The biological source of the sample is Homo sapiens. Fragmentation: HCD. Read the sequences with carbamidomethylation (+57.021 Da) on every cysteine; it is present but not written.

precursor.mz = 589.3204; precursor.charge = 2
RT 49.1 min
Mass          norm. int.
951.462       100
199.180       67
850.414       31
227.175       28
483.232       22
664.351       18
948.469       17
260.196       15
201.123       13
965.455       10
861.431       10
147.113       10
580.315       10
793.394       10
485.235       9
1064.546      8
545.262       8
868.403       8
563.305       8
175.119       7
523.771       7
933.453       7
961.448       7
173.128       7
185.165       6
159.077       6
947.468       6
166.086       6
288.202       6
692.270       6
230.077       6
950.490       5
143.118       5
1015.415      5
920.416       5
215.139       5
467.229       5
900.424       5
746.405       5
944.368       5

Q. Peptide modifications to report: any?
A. No, there is none to report.

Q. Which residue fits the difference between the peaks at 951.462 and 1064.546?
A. The peaks are 113.084 apart, matching leucine or isoleucine (L/I) with residue mass 113.084.

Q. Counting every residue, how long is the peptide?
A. A total of 11 residues.

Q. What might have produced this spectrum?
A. LLTGETSTDLK (99%)

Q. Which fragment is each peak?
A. 147.113 y1 | 159.077 int TG | 199.180 a2 | 215.139 int LT | 227.175 b2 | 260.196 y2 | 467.229 y9-H2O 2+ | 523.771 y10-H2O 2+ | 563.305 y5 | 580.315 precursor-H2O 2+ | 664.351 y6 | 793.394 y7 | 850.414 y8 | 900.424 b9-H2O | 933.453 y9-H2O | 951.462 y9 | 1064.546 y10